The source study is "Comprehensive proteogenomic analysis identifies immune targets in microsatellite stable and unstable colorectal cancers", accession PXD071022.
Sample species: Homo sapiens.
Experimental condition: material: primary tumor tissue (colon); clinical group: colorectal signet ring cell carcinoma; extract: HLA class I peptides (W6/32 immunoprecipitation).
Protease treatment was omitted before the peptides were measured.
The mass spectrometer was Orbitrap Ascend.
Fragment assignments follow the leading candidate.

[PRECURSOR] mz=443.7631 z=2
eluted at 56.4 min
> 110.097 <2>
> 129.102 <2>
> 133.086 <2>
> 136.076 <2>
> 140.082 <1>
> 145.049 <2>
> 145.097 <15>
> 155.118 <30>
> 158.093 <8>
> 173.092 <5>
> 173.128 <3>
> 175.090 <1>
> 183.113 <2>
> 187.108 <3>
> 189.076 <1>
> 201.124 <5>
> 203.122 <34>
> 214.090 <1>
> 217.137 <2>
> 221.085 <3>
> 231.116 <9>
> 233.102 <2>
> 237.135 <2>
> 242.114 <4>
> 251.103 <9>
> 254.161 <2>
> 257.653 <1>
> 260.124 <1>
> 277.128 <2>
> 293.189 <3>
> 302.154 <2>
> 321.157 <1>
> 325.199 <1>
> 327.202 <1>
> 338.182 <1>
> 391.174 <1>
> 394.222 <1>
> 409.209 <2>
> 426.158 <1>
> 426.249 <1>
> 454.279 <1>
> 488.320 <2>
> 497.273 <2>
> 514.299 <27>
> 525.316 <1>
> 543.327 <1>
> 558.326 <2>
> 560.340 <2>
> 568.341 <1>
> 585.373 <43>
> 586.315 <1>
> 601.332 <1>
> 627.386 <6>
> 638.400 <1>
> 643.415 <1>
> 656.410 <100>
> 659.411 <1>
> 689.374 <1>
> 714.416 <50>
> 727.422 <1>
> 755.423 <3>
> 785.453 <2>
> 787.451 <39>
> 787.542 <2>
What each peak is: y4+ (488.32) | y5+ +P (585.37) | y5++ (293.19) | y6+ +A (656.41) | y7+ +M (787.45) | b2+ +VM (231.12) | b3+ +A (302.15) | b7+ (755.42) | y5-NH3+ (568.34) | y6-H2O+ (638.40) | a2+ (203.12) | internal TV-CO (173.13) | internal TV-H2O (183.11) | internal TV (201.12) | internal PR (254.16) | internal APR (325.20) | internal APRT (426.25) | internal PRTV (454.28)
Putative IDs: {"VMAPRTVL": 0.99}
PTMs: none
Chemical formula: C39H71N11O10S
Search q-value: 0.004
Observed mass: 885.512 Da
Residues the ladder does not order: R5-V7